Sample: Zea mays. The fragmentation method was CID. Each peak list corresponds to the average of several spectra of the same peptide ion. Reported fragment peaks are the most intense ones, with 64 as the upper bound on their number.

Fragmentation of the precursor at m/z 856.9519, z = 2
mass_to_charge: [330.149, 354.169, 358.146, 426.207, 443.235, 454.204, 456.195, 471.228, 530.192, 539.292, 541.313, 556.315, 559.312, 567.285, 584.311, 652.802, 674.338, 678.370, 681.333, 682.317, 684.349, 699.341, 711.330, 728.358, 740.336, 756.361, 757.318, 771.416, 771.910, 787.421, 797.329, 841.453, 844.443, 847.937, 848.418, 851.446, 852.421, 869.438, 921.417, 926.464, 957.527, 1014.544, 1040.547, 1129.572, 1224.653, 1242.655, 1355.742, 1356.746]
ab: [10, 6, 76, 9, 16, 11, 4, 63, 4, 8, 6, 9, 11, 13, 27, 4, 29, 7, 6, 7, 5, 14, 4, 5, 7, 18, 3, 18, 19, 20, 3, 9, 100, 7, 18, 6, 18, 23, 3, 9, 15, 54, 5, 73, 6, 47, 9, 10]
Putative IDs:
* GNWIIDGLGLDNQGLK (prob. 99%)
Elemental formula: C76H121N21O24
Theoretical neutral mass: 1711.8893 Da
Order not fixed by the main ion series: G1-N2, N12-K16
Ion assignments: 330.149: a(3); 358.146: b(3); 443.235: a(4); 454.204: b(4)-NH3; 471.228: b(4); 556.315: a(5); 559.312: y(5); 567.285: b(5)-NH3; 584.311: b(5); 674.338: y(6); 678.370: y(13)++; 681.333: b(6)-H2O; 682.317: b(6)-NH3; 699.341: b(6); 728.358: a(7); 756.361: b(7); 771.416: y(14)++; 771.910: y(14)++ iso1; 787.421: y(7); 841.453: a(8); 844.443: y(8); 847.937: precursor-H2O++; 848.418: precursor-NH3++; 852.421: b(8)-NH3; 869.438: b(8); 926.464: b(9); 957.527: y(9); 1014.544: y(10); 1129.572: y(11); 1224.653: y(12)-H2O; 1242.655: y(12); 1355.742: y(13); 1356.746: y(13) iso1